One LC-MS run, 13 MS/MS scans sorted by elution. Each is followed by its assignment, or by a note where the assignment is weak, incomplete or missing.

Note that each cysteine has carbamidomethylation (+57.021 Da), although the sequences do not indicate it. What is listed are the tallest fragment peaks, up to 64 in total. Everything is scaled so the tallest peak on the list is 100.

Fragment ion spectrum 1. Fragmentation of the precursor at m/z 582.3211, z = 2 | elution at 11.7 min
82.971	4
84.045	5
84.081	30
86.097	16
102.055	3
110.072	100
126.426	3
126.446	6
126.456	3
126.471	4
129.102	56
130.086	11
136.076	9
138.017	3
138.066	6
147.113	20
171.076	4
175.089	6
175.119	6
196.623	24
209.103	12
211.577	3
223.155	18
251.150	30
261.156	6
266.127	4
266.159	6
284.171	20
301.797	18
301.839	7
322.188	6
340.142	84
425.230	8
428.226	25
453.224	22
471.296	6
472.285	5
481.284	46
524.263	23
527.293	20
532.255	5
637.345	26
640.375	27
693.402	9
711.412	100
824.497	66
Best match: MAHLAIVGSHK
Estimated probability: 99%
Lower-ranked matches: none in contention
Elemental formula: C51H86N16O13S
Precursor mass error: -0.4 ppm
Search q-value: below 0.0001
From protein: Alpha-1,4 glucan phosphorylase (SMACR_09126, A0A8S8ZGG3)
Neutral mass: 1162.628 Da
Order taken from the database: M1-A2, G8-S9
Peak labels: imm(H) (110.072), y7 (711.412), b3 (340.142), y8 (824.497), y1-H2O (129.102), y9++ (481.284), HL internal (251.150), imm(K-NH3) (84.081), y6 (640.375), b6 (637.345), y4 (428.226), b5 (524.263), b4 (453.224), y2 (284.171), y1 (147.113), y5 (527.293), HL-CO internal (223.155), imm(L/I) (86.097), AH internal (209.103), y1-NH3 (130.086), y7-H2O (693.402), a4 (425.230), a2 (175.089), y2-H2O (266.159), AHL internal (322.188)

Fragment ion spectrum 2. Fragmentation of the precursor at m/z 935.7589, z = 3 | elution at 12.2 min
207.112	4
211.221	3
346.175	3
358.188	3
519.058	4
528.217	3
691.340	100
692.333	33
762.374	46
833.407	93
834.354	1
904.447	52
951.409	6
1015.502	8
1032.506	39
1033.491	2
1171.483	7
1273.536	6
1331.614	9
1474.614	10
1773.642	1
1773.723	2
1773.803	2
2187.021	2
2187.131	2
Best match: FSSSSDRDSTTTTTGGGQQAAAPSSSSAR
Estimated probability: 90%
Lower-ranked matches: none in contention
Elemental formula: C109H177N37O50
Precursor mass error: +3.7 ppm
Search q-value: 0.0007
From protein: Uncharacterized protein (SMACR_01816, A0A8S9A6B8)
Neutral mass: 2804.255 Da
Order taken from the database: F1-T11, G15-Q18, P23-R29
Peak labels: y7 (691.340), y9 (833.407), y10 (904.447), y8 (762.374), y11 (1032.506), b14 (1474.614), y15 (1331.614), b11 (1171.483), b19++ (951.409), a2 (207.112), y7++ (346.175), b18 (1773.723)

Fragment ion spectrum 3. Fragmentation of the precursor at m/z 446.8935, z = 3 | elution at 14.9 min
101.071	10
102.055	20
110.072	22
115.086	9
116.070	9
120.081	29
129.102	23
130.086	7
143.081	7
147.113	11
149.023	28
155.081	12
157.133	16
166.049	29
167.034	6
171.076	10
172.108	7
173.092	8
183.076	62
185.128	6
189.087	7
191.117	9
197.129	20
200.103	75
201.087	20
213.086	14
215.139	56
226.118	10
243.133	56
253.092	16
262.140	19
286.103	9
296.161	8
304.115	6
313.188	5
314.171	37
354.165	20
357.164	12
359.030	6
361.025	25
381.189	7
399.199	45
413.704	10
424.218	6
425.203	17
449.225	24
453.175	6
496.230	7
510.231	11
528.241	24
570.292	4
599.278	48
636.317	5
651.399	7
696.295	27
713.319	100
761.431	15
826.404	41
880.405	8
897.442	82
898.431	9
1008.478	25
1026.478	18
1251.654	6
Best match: AQLEALNAEHDK
Estimated probability: 99%
Lower-ranked matches: none in contention
Elemental formula: C56H91N17O21
Precursor mass error: +0.8 ppm
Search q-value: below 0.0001
From protein: Uncharacterized protein (SMACR_03465, A0A8S8ZXP4)
Neutral mass: 1337.659 Da
Order taken from the database: A1-Q2
Peak labels: y6 (713.319), y8 (897.442), b2 (200.103), b2-NH3 (183.076), LE-CO internal (215.139), LE internal (243.133), y5 (599.278), y3 (399.199), y7 (826.404), LEA internal (314.171), y6-NH3 (696.295), y9-H2O (1008.478), y4 (528.241), y8++ (449.225), y1-H2O (129.102), imm(H) (110.072), imm(E) (102.055), EA internal (201.087), y2 (262.140), y9 (1026.478), b4-NH3 (425.203), HD internal (253.092), AL-CO internal (157.133), y6++ (357.164), y4-H2O (510.231), y1 (147.113), imm(Q) (101.071), y7++ (413.704), EA-CO internal (173.092), b3-NH3 (296.161), y1-NH3 (130.086), y3-H2O (381.189), a2 (172.108), b4-H2O (424.218), AEHD internal (453.175), AL internal (185.128), b3 (313.188), y10++ (570.292)

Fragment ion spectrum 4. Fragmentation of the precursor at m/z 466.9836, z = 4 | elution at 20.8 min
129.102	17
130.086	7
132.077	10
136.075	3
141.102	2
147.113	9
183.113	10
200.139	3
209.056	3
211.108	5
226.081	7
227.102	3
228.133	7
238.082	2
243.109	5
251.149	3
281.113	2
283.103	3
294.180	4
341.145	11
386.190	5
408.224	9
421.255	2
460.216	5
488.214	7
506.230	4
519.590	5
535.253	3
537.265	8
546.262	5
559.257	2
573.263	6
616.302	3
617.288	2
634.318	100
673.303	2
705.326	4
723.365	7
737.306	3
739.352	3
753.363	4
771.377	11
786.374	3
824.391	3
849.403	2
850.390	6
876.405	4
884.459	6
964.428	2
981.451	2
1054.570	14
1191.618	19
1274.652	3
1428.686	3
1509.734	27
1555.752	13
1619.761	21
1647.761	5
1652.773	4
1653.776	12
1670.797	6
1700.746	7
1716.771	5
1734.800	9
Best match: INQGNM[Oxidation]HGILHPENFK
Estimated probability: 99%
Lower-ranked matches: none in contention
Elemental formula: C81H125N25O24S
Precursor mass error: +0.2 ppm
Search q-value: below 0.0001
From protein: Phosphotransferase (SMACR_05818, A0A8S8ZJH6)
Neutral mass: 1863.905 Da
Order taken from the database: I1-N2, G4-M6, G8-I9
Peak labels: y5 (634.318), y13 (1509.734), y14-H2O (1619.761), y10 (1191.618), y1-H2O (129.102), y9 (1054.570), PEN internal (341.145), y6 (771.377), y15-NH3 (1734.800), y3 (408.224), y1 (147.113), y4 (537.265), PENF internal (488.214), y1-NH3 (130.086), b2 (228.133), y7 (884.459), b2-NH3 (211.108), NQ internal (243.109), y6++ (386.190), y2 (294.180), y6-H2O (753.363), PE internal (227.102), b11++ (616.302), b14++ (786.374), LH internal (251.149), a2 (200.139), y5-NH3 (617.288), HGIL internal (421.255), b9 (981.451), b9-NH3 (964.428)

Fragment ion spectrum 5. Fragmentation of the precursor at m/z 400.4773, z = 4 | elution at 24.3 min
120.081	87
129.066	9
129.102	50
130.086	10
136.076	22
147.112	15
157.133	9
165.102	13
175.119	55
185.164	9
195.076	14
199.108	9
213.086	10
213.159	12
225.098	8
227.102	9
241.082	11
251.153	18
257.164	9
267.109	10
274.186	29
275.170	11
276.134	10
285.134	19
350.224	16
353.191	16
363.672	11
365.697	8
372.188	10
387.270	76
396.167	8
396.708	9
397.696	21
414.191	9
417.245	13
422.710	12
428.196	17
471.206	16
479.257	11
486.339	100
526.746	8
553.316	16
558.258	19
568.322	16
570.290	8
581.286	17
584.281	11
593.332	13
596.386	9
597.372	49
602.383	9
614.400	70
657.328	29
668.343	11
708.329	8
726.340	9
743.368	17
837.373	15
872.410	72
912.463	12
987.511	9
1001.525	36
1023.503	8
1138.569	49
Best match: KKEEGGNELQVLVR
Estimated probability: 99%
Lower-ranked matches: none in contention
Elemental formula: C68H119N21O23
Precursor mass error: +0.8 ppm
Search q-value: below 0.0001
From protein: Glycoside hydrolase family 2 protein (SMACR_00262, A0A8S9A1G0)
Neutral mass: 1597.880 Da
Order taken from the database: E3-N7
Peak labels: y4 (486.339), y3 (387.270), b8 (872.410), y5 (614.400), y1 (175.119), b2++ (129.102), y5-NH3 (597.372), y2 (274.186), b8-NH3++ (428.196), b7 (743.368), VL internal (213.159), b7-NH3++ (363.672), b7++ (372.188), VL-CO internal (185.164), y2-NH3 (257.164), b7-NH3 (726.340)

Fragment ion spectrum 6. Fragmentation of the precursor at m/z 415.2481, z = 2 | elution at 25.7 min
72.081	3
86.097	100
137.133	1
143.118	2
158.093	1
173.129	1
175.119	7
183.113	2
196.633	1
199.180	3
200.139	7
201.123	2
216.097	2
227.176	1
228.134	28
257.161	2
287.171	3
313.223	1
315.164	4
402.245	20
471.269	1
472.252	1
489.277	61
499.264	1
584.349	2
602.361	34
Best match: GGILSGAVR
Estimated probability: 99%
Lower-ranked matches: none in contention
Elemental formula: C35H64N12O11
Precursor mass error: -0.1 ppm
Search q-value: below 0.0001
From protein: Pantoate--beta-alanine ligase (SMACR_03747, A0A8S8ZKS7)
Neutral mass: 828.482 Da
Order taken from the database: G1-I3, G6-V8
Peak labels: imm(L/I) (86.097), y5 (489.277), y6 (602.361), b3 (228.134), y4 (402.245), y1 (175.119), a3 (200.139), SGAV internal (315.164), IL-CO internal (199.180), imm(V) (72.081), y2-NH3 (257.161), y6-H2O (584.349), LS-H2O internal (183.113), SGA internal (216.097), LS internal (201.123), IL internal (227.176), y5-H2O (471.269), y1-NH3 (158.093), LS-CO internal (173.129), y5-NH3 (472.252)

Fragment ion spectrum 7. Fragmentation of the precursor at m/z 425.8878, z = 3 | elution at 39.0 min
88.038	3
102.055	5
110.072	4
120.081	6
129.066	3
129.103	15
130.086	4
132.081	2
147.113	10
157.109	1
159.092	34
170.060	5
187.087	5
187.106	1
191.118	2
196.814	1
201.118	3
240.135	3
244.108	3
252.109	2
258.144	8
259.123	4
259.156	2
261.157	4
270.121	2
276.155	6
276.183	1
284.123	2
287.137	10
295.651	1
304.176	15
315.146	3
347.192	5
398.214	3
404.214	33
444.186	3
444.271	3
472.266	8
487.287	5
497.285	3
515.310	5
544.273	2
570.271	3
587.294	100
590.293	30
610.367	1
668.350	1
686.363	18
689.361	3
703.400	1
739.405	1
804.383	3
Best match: RFPADVWGAEK
Estimated probability: 99%
Lower-ranked matches: none in contention
Elemental formula: C59H86N16O16
Precursor mass error: +0.6 ppm
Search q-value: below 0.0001
From protein: TauD/TfdA-like domain-containing protein (SMACR_02737, A0A8S9A6P8)
Neutral mass: 1274.642 Da
Order taken from the database: R1-F2
Peak labels: b5 (587.294), imm(W) (159.092), y4 (404.214), y5 (590.293), b6 (686.363), y1-H2O (129.103), b2 (304.176), y1 (147.113), y5-NH3++ (287.137), y2-H2O (258.144), b4 (472.266), imm(F) (120.081), y2 (276.155), imm(E) (102.055), y3 (347.192), y1-NH3 (130.086), y6 (689.361), WGA internal (315.146), WG internal (244.108), y7 (804.383), imm(D) (88.038), WGAE internal (444.186), b3++ (201.118), a4 (444.271), b5-NH3 (570.271), GA internal (129.066), PAD internal (284.123), a2 (276.183), b6-H2O (668.350), y5++ (295.651)

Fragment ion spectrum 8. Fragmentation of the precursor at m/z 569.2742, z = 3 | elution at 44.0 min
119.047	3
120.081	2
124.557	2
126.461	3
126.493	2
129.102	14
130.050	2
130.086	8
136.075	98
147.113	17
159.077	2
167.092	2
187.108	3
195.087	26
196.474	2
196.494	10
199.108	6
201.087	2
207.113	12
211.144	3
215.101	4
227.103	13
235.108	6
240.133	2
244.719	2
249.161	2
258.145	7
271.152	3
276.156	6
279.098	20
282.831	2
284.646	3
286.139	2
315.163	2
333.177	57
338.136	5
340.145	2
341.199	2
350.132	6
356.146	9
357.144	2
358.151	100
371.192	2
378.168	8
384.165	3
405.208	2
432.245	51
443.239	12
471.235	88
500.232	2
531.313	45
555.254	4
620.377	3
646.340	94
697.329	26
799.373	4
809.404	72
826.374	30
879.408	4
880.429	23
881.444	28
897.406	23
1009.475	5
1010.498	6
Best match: GHYLPEEAYDVVGEK
Estimated probability: 99%
Lower-ranked matches: none in contention
Elemental formula: C77H112N18O26
Precursor mass error: +0.7 ppm
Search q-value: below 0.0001
From protein: AB hydrolase-1 domain-containing protein (SMACR_03595, A0A8S8ZZ64)
Neutral mass: 1704.801 Da
Order taken from the database: G1-H2
Peak labels: b3 (358.151), imm(Y) (136.075), y6 (646.340), b4 (471.235), y7 (809.404), y3 (333.177), y4 (432.245), y5 (531.313), b7 (826.374), b2 (195.087), b6 (697.329), b8 (897.406), YD internal (279.098), y1 (147.113), y1-H2O (129.102), PE internal (227.103), a4 (443.239), AY-CO internal (207.113), PEE internal (356.146), y1-NH3 (130.086), YDV internal (378.168), y2-H2O (258.145), PE-CO internal (199.108), AYD internal (350.132), AY internal (235.108), y2 (276.156), PEE-H2O internal (338.136), y9 (1009.475), DV internal (215.101), DV-CO internal (187.108), b5++ (284.646), LP internal (211.144), y3++ (167.092), y3-H2O (315.163), y7++ (405.208), EA internal (201.087), DVVG internal (371.192), VGE internal (286.139)

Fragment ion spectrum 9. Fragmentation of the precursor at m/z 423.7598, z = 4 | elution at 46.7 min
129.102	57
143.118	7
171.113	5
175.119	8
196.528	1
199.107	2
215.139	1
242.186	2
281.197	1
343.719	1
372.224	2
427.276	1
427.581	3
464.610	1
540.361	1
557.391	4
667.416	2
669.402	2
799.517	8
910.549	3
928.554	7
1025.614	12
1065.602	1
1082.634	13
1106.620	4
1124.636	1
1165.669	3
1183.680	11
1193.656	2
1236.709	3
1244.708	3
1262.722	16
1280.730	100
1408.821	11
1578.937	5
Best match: LGLKPTGPELELIRR
Estimated probability: 99%
Lower-ranked matches: none in contention
Elemental formula: C76H134N22O21
Precursor mass error: +0.4 ppm
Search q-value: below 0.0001
From protein: Phosphotransferase (SMACR_05818, A0A8S8ZJH6)
Neutral mass: 1691.010 Da
Order taken from the database: L12-R14
Peak labels: y11 (1280.730), y11-H2O (1262.722), y9 (1082.634), y8 (1025.614), y10 (1183.680), y12 (1408.821), y6 (799.517), y1 (175.119), a2 (143.118), y7 (928.554), y14 (1578.937), b2 (171.113), y4 (557.391), y10-H2O (1165.669), y7-H2O (910.549), y11+++ (427.581), PT internal (199.107), b7 (667.416), y5-NH3 (669.402), LK internal (242.186), y3-NH3 (427.276), y4-NH3 (540.361), y9-NH3 (1065.602), y5++ (343.719)

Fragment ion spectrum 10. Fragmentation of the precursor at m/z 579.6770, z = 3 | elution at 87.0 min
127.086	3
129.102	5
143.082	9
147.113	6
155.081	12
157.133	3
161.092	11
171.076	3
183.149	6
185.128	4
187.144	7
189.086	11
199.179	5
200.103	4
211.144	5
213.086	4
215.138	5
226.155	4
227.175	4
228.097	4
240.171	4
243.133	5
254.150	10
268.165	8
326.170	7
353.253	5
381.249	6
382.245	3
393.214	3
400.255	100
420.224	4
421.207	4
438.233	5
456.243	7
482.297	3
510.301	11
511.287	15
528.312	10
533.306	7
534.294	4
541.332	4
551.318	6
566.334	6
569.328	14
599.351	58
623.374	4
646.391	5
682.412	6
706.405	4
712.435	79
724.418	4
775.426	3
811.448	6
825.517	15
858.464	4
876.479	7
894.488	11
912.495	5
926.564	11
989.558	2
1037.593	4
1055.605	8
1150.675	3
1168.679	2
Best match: LLNVEIPERAKWIR
Estimated probability: 60%
Lower-ranked matches: none in contention
Neutral mass: 1736.009 Da
Peak labels: b5 (569.328), y8++ (528.312), y8 (1055.605), b6 (682.412), b5-H2O (551.318), a2 (199.179), b2 (227.175), y8-H2O (1037.593), b11-H2O++ (623.374), a5 (541.332), y9-H2O (1150.675), y9 (1168.679)

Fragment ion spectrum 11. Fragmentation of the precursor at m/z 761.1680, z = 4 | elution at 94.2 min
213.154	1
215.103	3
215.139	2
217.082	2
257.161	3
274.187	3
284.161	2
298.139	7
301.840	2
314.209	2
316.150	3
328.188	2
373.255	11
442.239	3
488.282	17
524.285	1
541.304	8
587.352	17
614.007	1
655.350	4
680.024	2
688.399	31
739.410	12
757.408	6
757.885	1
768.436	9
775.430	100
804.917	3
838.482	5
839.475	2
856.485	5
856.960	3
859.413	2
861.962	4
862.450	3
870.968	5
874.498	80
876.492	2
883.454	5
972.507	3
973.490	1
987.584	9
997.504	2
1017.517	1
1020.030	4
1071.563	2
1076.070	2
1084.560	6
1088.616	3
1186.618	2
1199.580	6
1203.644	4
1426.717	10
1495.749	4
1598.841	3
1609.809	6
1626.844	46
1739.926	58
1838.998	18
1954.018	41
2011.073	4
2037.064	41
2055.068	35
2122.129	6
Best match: GKANAVNIDNSDKVSLIVDTLVSTVDVVR
Estimated probability: 99%
Lower-ranked matches: none in contention
Elemental formula: C130H225N37O46
Precursor mass error: +0.8 ppm
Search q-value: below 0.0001
From protein: Adenylyl cyclase-associated protein (SMACR_01847, A0A8S9A8E0)
Neutral mass: 3040.643 Da
Order taken from the database: G1-A3, N4-A5, S11-V14, S15-L16, V28-R29
Peak labels: y7 (775.430), y8 (874.498), b17 (1739.926), b16 (1626.844), b20-H2O (2037.064), b19 (1954.018), b20 (2055.068), y6 (688.399), b18 (1838.998), y5 (587.352), y4 (488.282), y3 (373.255), b14 (1426.717), b8 (768.436), y9 (987.584), b6 (541.304), VDT-H2O internal (298.139), b16-NH3 (1609.809), b9 (883.454), y8-H2O (856.485), b17-NH3++ (861.962), b15-H2O (1495.749), y11 (1203.644), b7 (655.350), b16-H2O++ (804.917), b5 (442.239), a16 (1598.841), VD internal (215.103), y10 (1088.616), y2 (274.187), b3 (257.161), VDT internal (316.150), b10 (997.504), DT internal (217.082), SLI internal (314.209), b21-NH3++ (1076.070), TL internal (215.139), IVD internal (328.188), y11-NH3 (1186.618), b6-NH3 (524.285)

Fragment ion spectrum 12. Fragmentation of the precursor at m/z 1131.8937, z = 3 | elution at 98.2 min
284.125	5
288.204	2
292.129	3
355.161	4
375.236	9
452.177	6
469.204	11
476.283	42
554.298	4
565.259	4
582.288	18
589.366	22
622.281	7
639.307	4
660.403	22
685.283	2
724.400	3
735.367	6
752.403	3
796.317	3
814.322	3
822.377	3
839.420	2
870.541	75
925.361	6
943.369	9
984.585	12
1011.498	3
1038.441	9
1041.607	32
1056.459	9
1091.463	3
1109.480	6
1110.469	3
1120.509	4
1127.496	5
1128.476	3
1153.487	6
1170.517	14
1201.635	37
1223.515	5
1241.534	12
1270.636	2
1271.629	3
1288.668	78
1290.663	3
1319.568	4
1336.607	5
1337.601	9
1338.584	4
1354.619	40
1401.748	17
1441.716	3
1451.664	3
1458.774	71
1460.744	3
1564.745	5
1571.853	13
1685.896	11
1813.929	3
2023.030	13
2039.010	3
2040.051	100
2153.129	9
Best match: SFGYTEEELANIPEGANLGLSCGNPLAITSLR
Estimated probability: 99%
Lower-ranked matches: none in contention
Elemental formula: C147H233N39O51S
Precursor mass error: +1.0 ppm
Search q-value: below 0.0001
From protein: Arsenite methyltransferase (SMACR_03334, A0A8S8ZKX0)
Neutral mass: 3392.659 Da
Order taken from the database: S1-G3, Y4-E6, E14-A16, P25-L26, L31-R32
Peak labels: y20 (2040.051), y12 (1288.668), y8 (870.541), y14 (1458.774), y4 (476.283), b12 (1354.619), y11 (1201.635), y10 (1041.607), y5 (589.366), y6 (660.403), PEGANL internal (582.288), y13 (1401.748), y20-NH3 (2023.030), y15 (1571.853), y9 (984.585), b11 (1241.534), PEGAN internal (469.204), y16 (1685.896), b9 (1056.459), b9-H2O (1038.441), y21 (2153.129), y3 (375.236), b8 (943.369), b12-NH3 (1337.601), b8-H2O (925.361), b10-H2O (1109.480), b11-H2O (1223.515), b10 (1127.496), b12-H2O (1336.607), PEG internal (284.125), PEGA internal (355.161), y25++ (1290.663), b7-H2O (796.317), b7 (814.322), b3 (292.129), y12-NH3 (1271.629), b13 (1451.664), b6 (685.283), y2 (288.204)

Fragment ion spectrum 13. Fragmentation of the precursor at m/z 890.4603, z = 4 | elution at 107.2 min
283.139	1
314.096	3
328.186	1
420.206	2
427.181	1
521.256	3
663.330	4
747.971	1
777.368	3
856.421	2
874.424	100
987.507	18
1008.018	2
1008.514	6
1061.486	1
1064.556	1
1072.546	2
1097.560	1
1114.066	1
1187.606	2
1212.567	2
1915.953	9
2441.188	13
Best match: QKIETELETVCKDVLEVLDESLIPNAATGESK
Estimated probability: 90%
Lower-ranked matches: none in contention
Elemental formula: C152H256N38O57S
Precursor mass error: +2.8 ppm
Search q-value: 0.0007
From protein: 14-3-3 domain-containing protein (SMACR_04577, A0A8S9A2I6)
Neutral mass: 3557.812 Da
Order taken from the database: Q1-T9, V10-E16, D19-E20, S21-L22, G29-K32
Peak labels: y9 (874.424), y10 (987.507), b21-H2O (2441.188), b16 (1915.953), y7 (663.330), y8 (777.368), y5 (521.256), b17++ (1008.018), y12 (1187.606), y9-H2O (856.421), y4 (420.206), b9 (1072.546), PNA internal (283.139), b18++ (1064.556), DVL internal (328.186)

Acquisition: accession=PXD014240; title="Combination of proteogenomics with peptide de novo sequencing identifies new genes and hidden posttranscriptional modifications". The sample originates from Sordaria macrospora. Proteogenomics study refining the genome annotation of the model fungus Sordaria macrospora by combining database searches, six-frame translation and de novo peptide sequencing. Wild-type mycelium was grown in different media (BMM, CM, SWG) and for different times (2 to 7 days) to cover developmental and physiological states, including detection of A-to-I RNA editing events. The sample: strain: R19027 (wild type); genotype: wild type; genome: PRJNA391581; material: mycelium; time: 7 days; medium: BMM liquid medium; method: trypsin digestion, pH 8. The protease here was trypsin.